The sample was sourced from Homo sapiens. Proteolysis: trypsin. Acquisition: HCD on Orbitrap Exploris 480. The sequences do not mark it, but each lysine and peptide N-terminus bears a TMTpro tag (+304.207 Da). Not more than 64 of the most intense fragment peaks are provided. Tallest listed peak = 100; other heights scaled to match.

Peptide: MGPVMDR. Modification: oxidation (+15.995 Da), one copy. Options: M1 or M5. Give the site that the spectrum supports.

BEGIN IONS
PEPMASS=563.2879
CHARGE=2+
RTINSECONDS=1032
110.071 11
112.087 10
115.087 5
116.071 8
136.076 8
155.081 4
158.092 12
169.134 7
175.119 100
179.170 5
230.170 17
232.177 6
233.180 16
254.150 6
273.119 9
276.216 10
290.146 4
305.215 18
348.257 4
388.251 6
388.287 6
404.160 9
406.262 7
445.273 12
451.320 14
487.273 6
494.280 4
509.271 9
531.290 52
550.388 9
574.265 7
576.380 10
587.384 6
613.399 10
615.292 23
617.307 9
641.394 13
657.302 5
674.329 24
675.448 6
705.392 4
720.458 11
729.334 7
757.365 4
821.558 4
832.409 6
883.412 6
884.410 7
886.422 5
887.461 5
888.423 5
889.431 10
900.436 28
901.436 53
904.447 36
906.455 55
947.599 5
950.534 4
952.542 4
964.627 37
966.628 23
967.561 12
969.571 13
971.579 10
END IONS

The assignment to M1 agrees with b2 at 509.271, y5 at 617.307 and y6 at 674.329, while the assignment to M5 does not. site: M1 | peptide: M(ox)GPVMDR.

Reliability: 0.99
Fragment annotation:
175.119	y1
290.146	y2
617.307	y5
674.329	y6
509.271	b2
705.392	b4
158.092	y1-NH3
273.119	y2-NH3
404.160	y3-NH3
657.302	y6-NH3
445.273	b2-CH4SO
641.394	b4-CH4SO
887.461	b6-CH4SO
531.290	parent-CH4SO^2
254.150	internal-GPV
112.087	imm(R-NH3)
305.215	tag ion